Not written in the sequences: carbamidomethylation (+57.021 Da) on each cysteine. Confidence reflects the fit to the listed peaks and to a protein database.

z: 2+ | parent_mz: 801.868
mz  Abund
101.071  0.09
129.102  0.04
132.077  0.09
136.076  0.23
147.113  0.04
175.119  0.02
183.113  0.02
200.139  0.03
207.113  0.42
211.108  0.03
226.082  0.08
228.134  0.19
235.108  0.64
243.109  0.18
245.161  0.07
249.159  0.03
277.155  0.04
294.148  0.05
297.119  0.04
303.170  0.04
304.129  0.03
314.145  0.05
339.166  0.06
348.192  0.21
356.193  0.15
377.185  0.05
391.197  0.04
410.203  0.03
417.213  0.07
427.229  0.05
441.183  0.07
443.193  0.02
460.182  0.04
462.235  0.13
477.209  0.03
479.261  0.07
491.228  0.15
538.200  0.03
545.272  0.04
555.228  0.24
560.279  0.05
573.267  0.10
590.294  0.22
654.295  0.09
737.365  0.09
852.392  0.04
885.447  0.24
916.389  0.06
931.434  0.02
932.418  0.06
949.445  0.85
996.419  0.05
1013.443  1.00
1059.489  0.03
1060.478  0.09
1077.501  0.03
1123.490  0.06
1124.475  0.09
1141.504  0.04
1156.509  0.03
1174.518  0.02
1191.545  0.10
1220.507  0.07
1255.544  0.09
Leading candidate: AYLNQPDFVNM[Oxidation]M[Oxidation]K 99%
Chemical formula: C70H107N17O22S2
Theoretical neutral mass: 1601.7218 Da
Explained intensity: 81%
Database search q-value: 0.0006
Measured neutral mass: 1601.721 Da
Stretches of unproven order: A1-Y2, D7-F8
Fragment matches: 101.071: imm Q | 129.102: y1-H2O | 136.076: imm Y | 147.113: y1 | 200.139: LN-CO internal | 207.113: a2 | 228.134: LN internal | 235.108: b2 | 243.109: NQ internal | 249.159: YL-CO internal | 277.155: YL internal | 294.148: y2 | 348.192: b3 | 356.193: LNQ internal | 377.185: y3-CH4SO | 391.197: YLN internal | 441.183: y3 | 462.235: b4 | 491.228: y4-CH4SO | 538.200: y4-NH3 | 555.228: y4 | 573.267: b5-NH3 | 590.294: b5 | 654.295: y5 | 737.365: y6-CH4SO | 852.392: y7-CH4SO | 916.389: y7 | 931.434: b8-H2O | 932.418: b8-NH3 | 949.445: b8 | 996.419: y8-NH3 | 1013.443: y8 | 1077.501: y9-CH4SO | 1123.490: y9-H2O | 1124.475: y9-NH3 | 1141.504: y9 | 1191.545: y10-CH4SO | 1255.544: y10

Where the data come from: Species sampled: Nicotiana benthamiana. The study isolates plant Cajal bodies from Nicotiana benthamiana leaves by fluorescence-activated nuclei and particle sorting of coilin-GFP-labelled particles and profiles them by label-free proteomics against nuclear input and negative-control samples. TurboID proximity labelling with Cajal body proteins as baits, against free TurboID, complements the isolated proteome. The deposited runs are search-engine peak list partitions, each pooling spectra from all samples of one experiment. Proteins were cut into peptides with trypsin. The peak lists were processed by MaxQuant, which moves fragments of known charge to their 1+ m/z.